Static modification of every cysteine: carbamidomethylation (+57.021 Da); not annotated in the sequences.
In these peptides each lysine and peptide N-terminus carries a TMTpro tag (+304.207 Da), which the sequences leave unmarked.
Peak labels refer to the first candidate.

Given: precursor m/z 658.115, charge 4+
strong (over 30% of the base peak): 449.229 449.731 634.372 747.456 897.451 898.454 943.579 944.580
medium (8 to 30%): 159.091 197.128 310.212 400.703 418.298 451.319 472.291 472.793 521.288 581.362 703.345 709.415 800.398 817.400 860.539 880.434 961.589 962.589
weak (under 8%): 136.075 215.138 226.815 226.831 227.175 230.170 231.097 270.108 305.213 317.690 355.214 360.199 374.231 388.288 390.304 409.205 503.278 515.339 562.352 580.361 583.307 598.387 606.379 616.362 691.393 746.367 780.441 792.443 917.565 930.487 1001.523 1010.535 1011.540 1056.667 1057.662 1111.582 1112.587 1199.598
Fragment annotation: immonium Y at 136.075, immonium W at 159.091, intact tag at 305.213, a(1) at 390.304, b(1) at 418.298, y(1) at 451.319, y(2)-H2O at 562.352, y(2) at 580.361, b(2) at 581.362, y(3)-H2O at 691.393, b(3) at 709.415, y(4) at 780.441
Peptide call: LYQWTEEKYAEEK, high
Elemental formula: C103[13C]21H188N20[15N]6O35 | Theoretical neutral mass: 2628.4257 Da | Bond coverage: 6 of 12 | Protein match: Lipoprotein (Bd3129, Q6MIM5) | Species: Bdellovibrio bacteriovorus | Neutral mass: 2628.431 Da
Likely interfering peptide: ESILLTIPPGSQAGQR (3+), giving y(3) at 360.199, b(2) at 521.288, b(3) at 634.372, y(7) at 703.345, b(4) at 747.456, y(8) at 800.398, b(5) at 860.539, y(9) at 897.451, b(6) at 961.589, y(10) at 1010.535, y(11) at 1111.582

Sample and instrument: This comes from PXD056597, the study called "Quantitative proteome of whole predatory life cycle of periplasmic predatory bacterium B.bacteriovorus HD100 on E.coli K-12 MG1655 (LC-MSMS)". Origin (species): Bdellovibrio bacteriovorus HD100. The sample: strain: HD100 and K-12 MG1655; material: cell pellet; genotype: wild type; medium: Ca/HEPES buffer. The sample was digested using trypsin. MS/MS acquired on Orbitrap Fusion Lumos.